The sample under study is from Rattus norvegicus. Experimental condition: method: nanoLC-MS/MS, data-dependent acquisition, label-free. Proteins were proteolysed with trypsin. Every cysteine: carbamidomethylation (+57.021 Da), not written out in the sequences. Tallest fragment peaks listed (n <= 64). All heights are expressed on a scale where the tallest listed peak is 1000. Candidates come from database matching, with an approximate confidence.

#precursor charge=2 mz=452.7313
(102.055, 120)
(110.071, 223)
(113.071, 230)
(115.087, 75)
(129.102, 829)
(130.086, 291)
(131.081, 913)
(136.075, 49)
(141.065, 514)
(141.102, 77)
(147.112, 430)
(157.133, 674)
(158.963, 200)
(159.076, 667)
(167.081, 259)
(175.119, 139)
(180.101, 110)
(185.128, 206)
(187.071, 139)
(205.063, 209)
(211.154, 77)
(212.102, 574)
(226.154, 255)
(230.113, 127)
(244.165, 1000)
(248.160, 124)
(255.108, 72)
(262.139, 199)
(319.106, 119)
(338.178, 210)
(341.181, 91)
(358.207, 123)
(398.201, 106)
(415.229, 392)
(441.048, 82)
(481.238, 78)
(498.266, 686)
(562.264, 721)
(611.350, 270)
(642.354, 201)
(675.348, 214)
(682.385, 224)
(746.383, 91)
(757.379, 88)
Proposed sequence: ASAIM[Oxidation]GNPK
Reliability: 99%
Modifications: oxidation on M5
Monoisotopic mass: 903.4484 Da
Mass error: -0.4 ppm
Explained intensity: 80%
Bonds covered: 7 of 8
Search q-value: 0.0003
Cleavage: one end was not made by the enzyme
Annotation:
147.11 y(1)
244.17 y(2)
358.21 y(3)
415.23 y(4)
562.26 y(5)
675.35 y(6)
338.18 y(6)^2
746.38 y(7)
159.08 b(2)
230.11 b(3)
129.10 y(1)-18
130.09 y(1)-17
226.15 y(2)-18
341.18 y(3)-17
398.20 y(4)-17
498.27 y(5)-64
611.35 y(6)-64
682.39 y(7)-64
141.07 b(2)-18
212.10 b(3)-18
131.08 a(2)
157.13 AI-28 internal
185.13 AI internal
205.06 M[Oxidation]G internal
319.11 M[Oxidation]GN internal